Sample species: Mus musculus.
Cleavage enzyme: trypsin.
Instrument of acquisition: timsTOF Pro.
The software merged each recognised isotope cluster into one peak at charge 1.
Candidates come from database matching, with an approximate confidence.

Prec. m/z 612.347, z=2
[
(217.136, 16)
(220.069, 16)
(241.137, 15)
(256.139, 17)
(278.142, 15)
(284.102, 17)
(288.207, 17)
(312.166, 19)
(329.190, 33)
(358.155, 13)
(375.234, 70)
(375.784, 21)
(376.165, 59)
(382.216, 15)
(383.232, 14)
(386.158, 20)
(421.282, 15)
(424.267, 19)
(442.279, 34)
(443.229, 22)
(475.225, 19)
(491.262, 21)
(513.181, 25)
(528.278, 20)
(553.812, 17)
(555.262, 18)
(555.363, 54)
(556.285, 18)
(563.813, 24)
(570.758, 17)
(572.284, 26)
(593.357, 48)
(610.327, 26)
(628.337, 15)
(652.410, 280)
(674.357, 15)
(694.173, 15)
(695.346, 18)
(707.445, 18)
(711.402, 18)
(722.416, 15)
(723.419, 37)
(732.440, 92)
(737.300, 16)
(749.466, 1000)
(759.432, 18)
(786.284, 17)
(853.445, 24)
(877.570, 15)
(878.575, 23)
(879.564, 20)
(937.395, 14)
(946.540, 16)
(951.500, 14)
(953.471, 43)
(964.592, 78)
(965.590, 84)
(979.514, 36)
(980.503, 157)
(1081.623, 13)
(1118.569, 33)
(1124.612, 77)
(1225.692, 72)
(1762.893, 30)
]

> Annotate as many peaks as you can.
y3 329.190 | y4 442.279 | y5 555.363 | y6 652.410 | y7 749.466 | y7²⁺ 375.234 | y8 877.570 | y9 964.592 | y10 1124.612 | b4 475.225 | b5 572.284 | y3-NH3 312.166 | y4-H2O 424.267 | y7-NH3 732.440 | y10-H2O²⁺ 553.812 | b5-NH3 555.262 | internal C[Carbamidomethyl]SK-H2O 358.155 | internal C[Carbamidomethyl]SK 376.165 | internal PPIL 421.282 | y9 M+1 965.590

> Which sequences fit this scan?
VC[Carbamidomethyl]SKPPILPGR [0.99]

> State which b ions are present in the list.
b4 and b5.

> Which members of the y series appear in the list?
y3, y4, y5, y6, y7, y8, y9 and y10.